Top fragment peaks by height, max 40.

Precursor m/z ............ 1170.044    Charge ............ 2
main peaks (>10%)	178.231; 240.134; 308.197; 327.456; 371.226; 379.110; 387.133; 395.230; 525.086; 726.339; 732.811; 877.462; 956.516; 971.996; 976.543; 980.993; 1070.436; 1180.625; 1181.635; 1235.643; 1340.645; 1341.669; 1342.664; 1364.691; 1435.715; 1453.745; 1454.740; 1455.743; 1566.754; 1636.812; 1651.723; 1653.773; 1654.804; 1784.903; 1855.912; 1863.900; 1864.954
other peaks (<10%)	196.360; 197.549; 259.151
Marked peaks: 877.462 is y8 | 976.543 is y9 | 1235.643 is y12 | 1364.691 is y13 | 1435.715 is y14 | 1566.754 is y15 | 1653.773 is y16 | 1863.900 is y18 | 980.993 is y19²⁺ | 379.110 is b3 | 971.996 is y19-H2O²⁺ | 308.197 is int. PPI | 371.226 is int. ASVI | 395.230 is int. SPPI
Potential peptides:
1. C(cam)MSPPISMAETSAVC(cam)TAASVIR [strong]
Matched intensity: 43%
From protein: 2-hydroxyacyl-CoA lyase 1 (HACL1, Q9UJ83)
Residues whose order the peaks leave open: C1-S3, P5-I6, T11-A13, C15-R22

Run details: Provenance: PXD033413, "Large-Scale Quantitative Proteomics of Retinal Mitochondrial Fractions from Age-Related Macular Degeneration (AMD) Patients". The sample was prepared from Homo sapiens. The digestion used trypsin. Spectrometer: Orbitrap Fusion Lumos.